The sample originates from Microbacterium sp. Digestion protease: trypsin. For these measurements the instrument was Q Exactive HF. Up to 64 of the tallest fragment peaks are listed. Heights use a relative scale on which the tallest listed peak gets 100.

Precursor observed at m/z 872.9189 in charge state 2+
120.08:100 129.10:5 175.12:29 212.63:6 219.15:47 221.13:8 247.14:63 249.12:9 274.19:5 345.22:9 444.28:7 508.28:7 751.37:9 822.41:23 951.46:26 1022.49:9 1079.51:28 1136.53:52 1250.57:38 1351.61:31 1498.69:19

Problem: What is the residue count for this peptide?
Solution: Residue count: 16.

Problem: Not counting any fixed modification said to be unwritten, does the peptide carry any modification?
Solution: No.

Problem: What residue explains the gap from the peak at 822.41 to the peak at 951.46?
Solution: The match is glutamate (E): gap 129.05, residue mass 129.04.

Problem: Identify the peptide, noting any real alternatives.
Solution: VFFTNGGAEANEYAVR (99%)

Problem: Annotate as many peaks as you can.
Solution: 175.12 = y1; 274.19 = y2; 345.22 = y3; 508.28 = y4; 751.37 = y6; 822.41 = y7; 951.46 = y8; 1022.49 = y9; 1079.51 = y10; 1136.53 = y11; 1250.57 = y12; 1351.61 = y13; 1498.69 = y14; 247.14 = b2; 219.15 = a2; 221.13 = FT-28 internal; 249.12 = FT internal; 120.08 = immonium F

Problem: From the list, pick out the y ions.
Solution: y1, y2, y3, y4, y6, y7, y8, y9, y10, y11, y12, y13 and y14.